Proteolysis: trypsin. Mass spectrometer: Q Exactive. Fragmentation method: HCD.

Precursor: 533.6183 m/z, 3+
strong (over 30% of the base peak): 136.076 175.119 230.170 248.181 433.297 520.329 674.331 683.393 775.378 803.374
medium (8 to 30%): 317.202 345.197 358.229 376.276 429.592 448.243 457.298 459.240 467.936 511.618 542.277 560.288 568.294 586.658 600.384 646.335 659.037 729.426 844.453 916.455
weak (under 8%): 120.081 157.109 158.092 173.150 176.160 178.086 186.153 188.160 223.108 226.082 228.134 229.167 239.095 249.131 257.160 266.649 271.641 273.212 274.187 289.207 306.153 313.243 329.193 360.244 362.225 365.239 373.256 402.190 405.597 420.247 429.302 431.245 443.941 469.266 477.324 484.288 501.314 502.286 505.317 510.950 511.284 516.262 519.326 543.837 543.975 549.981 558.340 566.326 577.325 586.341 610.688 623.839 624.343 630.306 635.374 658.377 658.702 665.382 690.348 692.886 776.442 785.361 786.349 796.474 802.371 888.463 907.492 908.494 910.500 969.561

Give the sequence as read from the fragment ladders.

At charge 3+, a precursor m/z of 533.6183 gives a neutral mass of 1597.833 Da.

y series, read from the C-terminus, beginning at water plus a proton (19.018):
y1 376.276: +357.258 = K(+229.16)
y2 433.297: +57.021 = G
y3 520.329: +87.032 = S
y4 683.393: +163.064 = Y
y5 796.474: +113.081 = L/I
Gap between the last y ion and the whole peptide (MH+): 802.37 = a gap, left open

b ions, from the N-terminus, starting at a proton (1.007):
b1 345.197: +344.190 = D with the terminal +229.16
b2 459.240: +114.043 = N
b3 560.288: +101.048 = T
b4 674.331: +114.043 = N
b5 803.374: +129.043 = E
b6 916.455: +113.081 = L/I

The peptide that matches is [+229.1629]-DNTNEIYSGK[+229.1629], with a calculated mass of 1597.835 Da. These steps cannot tell L from I.

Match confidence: confident
Peak labels: y1 +K[+229.1629] 376.276; y2 +G 433.297; y3 +S 520.329; y4 +Y 683.393; y5 +I 796.474; b1 +[+229.1629]-D 345.197; b2 +N 459.240; b3 +T 560.288; b4 +N 674.331; b5 +E 803.374; b6 +I 916.455; y4-H2O 665.382; y6-NH3 908.494; y7-H2O^2+ 511.284; b3-H2O 542.277; b5-H2O 785.361; b5-NH3 786.349; a1 317.202; a2 431.245; a4 646.335; a5 775.378; a6 888.463; Y immonium 136.076; cleaved tag 230.170